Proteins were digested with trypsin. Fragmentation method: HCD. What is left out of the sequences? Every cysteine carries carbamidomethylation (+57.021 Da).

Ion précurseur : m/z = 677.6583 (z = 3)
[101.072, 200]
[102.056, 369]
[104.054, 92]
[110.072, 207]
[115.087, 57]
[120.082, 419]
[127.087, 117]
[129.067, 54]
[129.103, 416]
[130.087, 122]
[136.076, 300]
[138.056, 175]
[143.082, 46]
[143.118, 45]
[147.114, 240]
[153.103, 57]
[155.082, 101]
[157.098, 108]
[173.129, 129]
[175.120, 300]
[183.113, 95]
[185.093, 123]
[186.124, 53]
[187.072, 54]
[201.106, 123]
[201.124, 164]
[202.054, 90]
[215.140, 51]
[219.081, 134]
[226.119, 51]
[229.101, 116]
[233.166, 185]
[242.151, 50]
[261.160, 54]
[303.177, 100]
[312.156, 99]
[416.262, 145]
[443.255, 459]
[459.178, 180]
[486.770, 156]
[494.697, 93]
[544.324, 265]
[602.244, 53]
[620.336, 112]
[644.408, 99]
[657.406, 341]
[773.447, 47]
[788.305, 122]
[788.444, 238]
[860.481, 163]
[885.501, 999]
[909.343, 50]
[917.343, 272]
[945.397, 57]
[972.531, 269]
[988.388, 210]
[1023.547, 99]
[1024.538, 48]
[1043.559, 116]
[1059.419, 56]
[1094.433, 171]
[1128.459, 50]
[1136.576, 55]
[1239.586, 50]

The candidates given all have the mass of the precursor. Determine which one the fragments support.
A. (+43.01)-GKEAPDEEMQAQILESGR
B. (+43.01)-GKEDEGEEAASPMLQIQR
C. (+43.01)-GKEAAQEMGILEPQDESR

B ((+43.01)-GKEDEGEEAASPMLQIQR). Ion matches (b and y): 1 for A, 18 for B and 2 for C.

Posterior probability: 0.99
Assigned peaks: 885.501 y(7), 443.255 y(7)^2, 102.056 imm(E), 657.406 y(5), 175.120 y(1), 917.343 b(8), 972.531 y(8), 544.324 y(4), 788.444 y(6), 988.388 b(9), 101.072 imm(Q), 459.178 b(8)^2, 486.770 y(8)^2, 416.262 y(3), 185.093 int. SP, 201.106 int. PM-CO, 788.305 b(7), 229.101 int. PM, 1043.559 y(9), 157.098 int. SP-CO, 303.177 y(2), 494.697 b(9)^2, 104.054 imm(M), 115.087 int. AA-CO, 1059.419 b(10), 187.072 int. EG, 602.244 b(5), 242.151 int. LQ, 1128.459 b(11)-H2O, 143.082 int. AA